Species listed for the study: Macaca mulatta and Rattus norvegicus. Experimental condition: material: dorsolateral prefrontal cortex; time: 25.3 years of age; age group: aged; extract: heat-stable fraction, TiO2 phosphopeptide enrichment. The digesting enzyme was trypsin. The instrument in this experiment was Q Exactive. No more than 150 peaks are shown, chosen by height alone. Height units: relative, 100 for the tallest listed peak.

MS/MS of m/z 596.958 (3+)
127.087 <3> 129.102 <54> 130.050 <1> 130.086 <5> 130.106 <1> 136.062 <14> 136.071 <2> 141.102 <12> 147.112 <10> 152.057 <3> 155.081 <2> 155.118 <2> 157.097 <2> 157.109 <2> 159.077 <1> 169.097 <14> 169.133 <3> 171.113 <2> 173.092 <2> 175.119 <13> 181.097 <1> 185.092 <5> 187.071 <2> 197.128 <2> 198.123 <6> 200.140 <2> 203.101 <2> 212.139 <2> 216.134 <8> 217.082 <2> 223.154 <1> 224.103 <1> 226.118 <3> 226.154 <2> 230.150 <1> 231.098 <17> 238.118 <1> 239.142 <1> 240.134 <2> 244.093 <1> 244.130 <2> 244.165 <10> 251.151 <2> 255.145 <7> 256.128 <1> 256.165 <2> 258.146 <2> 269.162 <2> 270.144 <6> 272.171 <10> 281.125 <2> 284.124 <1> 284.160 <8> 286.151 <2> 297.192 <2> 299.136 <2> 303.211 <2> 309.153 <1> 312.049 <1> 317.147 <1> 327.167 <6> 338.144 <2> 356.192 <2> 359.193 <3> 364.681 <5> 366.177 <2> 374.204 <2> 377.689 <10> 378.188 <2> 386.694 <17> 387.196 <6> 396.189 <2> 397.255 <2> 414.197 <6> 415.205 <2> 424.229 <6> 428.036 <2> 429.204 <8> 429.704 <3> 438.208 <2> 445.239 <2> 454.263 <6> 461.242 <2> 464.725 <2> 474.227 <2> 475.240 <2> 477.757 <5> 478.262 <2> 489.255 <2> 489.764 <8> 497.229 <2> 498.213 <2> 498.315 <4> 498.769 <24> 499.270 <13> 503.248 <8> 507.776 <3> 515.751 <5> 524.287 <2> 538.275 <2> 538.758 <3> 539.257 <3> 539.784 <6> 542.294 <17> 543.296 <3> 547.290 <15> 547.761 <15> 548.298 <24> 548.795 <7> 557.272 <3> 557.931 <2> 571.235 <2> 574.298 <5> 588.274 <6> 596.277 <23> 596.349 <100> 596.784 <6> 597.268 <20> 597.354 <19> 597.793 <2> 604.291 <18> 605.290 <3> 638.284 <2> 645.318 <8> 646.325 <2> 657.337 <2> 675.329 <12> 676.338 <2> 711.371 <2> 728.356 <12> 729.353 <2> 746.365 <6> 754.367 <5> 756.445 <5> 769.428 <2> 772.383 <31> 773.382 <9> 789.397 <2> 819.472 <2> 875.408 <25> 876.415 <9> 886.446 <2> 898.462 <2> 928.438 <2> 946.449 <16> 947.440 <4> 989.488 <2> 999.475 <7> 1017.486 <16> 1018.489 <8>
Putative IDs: {"KGEGTTATEAAPATGSKPD": 0.99}
Chemical formula: C73H121N21O31; Matched intensity: 35%; Bonds covered: 10 of 18; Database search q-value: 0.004; Measured neutral mass: 1787.852 Da; Cleavage: one end was not made by the enzyme
Fragment matches: y2 (231.10), y3 (359.19), y5 (503.25), y6 (604.29), y7 (675.33), y8 (772.38), y8++ (386.69), b7 (645.32), b8 (746.37), b9 (875.41), b9++ (438.21), b10 (946.45), b11 (1017.49), y4-NH3 (429.20), y8-H2O (754.37), y8-H2O++ (377.69), b2-NH3 (169.10), b8-H2O (728.36), b8-H2O++ (364.68), b10-H2O (928.44), b10-H2O++ (464.73), b11-H2O (999.48), a11 (989.49), int AAP (240.13), int GEG (244.09), int PAT (270.14), int ATGS (317.15), int PATG (327.17), int TGSK (374.20), int PATGS (414.20), int PATGSK (542.29), y8-H2O++ isotope (378.19), y8++ isotope (387.20), int PATGSK isotope (543.30), y6 isotope (605.29), b7 isotope (646.33), y7 isotope (676.34), b8-H2O isotope (729.35), y8 isotope (773.38), b9 isotope (876.42), b11 isotope (1018.49)